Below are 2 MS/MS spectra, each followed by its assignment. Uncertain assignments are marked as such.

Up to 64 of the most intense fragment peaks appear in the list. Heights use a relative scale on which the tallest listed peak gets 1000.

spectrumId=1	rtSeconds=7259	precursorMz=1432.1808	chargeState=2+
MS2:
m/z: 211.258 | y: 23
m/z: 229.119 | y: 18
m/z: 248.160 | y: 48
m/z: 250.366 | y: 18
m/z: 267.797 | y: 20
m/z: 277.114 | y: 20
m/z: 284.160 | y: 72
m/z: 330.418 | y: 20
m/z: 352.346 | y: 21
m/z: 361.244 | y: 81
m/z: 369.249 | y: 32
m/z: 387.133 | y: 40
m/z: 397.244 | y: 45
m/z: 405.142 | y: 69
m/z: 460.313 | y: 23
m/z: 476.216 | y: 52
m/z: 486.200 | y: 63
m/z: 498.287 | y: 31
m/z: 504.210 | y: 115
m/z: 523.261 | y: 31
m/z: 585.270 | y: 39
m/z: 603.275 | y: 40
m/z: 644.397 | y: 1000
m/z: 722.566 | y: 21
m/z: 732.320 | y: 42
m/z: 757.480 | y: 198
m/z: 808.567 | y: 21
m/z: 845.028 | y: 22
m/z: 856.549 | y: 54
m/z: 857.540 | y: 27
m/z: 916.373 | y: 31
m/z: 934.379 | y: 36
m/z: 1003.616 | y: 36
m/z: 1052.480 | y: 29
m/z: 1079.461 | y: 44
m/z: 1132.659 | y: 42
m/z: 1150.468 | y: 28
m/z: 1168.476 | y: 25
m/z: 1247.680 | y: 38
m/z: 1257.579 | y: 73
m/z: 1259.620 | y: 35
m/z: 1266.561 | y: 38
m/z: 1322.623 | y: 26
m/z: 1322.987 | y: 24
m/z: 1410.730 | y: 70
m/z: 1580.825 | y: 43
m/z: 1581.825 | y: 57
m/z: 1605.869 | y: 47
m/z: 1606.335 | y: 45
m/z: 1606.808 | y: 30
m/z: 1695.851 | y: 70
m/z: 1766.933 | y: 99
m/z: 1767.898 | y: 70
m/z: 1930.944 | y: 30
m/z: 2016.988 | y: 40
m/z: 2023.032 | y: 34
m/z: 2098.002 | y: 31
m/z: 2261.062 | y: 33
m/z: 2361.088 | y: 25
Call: SAMDVVEDSYAN[+0.9840]GIYDEFVIPSVITK (weak, 55%)
Peak labels: VE internal (229.12) | y2 (248.16) | PSV internal (284.16) | y3 (361.24) | b4-H2O (387.13) | VIPS internal (397.24) | b4 (405.14) | y4 (460.31) | a5 (476.22) | b5-H2O (486.20) | PSVIT internal (498.29) | b5 (504.21) | b6-H2O (585.27) | b6 (603.28) | y6 (644.40) | b7 (732.32) | y7 (757.48) | y8 (856.55) | b9-H2O (916.37) | b9 (934.38) | y9 (1003.62) | y10 (1132.66) | b11-H2O (1150.47) | b11 (1168.48) | y11 (1247.68) | y12 (1410.73) | y16 (1766.93) | y18 (2016.99) | y20 (2261.06)

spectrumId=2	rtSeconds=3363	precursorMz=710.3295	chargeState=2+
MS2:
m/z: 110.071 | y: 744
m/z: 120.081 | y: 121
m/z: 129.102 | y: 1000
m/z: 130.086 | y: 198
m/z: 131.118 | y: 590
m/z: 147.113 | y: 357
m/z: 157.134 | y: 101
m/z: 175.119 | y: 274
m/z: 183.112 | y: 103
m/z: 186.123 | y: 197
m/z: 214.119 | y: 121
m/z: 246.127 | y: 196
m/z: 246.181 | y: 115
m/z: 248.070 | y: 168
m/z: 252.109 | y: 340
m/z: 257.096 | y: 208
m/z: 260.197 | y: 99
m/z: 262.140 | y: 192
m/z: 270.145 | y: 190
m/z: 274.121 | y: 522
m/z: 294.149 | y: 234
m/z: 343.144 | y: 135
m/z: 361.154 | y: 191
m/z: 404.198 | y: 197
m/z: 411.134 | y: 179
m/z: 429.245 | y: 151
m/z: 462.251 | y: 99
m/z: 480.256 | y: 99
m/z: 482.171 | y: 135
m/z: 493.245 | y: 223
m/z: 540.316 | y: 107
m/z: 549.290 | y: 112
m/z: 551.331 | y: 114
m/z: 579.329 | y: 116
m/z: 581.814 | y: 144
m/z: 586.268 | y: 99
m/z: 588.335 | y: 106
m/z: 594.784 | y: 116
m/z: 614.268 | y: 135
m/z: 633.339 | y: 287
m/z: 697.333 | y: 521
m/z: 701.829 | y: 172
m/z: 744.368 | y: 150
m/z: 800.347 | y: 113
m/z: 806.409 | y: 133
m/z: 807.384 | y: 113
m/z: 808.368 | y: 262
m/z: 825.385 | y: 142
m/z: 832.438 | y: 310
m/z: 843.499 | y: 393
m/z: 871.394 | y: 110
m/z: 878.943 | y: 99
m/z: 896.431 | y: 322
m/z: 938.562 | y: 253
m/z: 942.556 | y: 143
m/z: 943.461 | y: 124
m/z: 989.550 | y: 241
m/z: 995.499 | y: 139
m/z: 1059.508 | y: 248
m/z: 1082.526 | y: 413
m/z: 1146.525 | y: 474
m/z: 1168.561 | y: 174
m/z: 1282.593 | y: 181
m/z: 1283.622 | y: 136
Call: HNTNFWASTVDK (strong, 90%)
Peak labels: immonium H (110.07) | immonium F (120.08) | y1-H2O (129.10) | y1-NH3 (130.09) | y1 (147.11) | b2 (252.11) | y2 (262.14) | y4 (462.25) | y5 (549.29) | b5 (614.27) | prec-NH3++ (701.83) | b6 (800.35) | y7 (806.41) | b7 (871.39) | y10 (1168.56) | y11 (1282.59)
Probable co-eluting peptide: IC[+57.0215]SYAQGFAQM[+15.9949]K [z=2] - b2 (274.12) | y2 (294.15) | b3 (361.15) | y4 (493.25) | y6 (697.33) | y8 (896.43) | y10 (1146.53)

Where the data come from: The sample originates from Bacillus atrophaeus ATCC 9372. The peptides come from proteins digested with trypsin. MS/MS acquired on Q Exactive HF.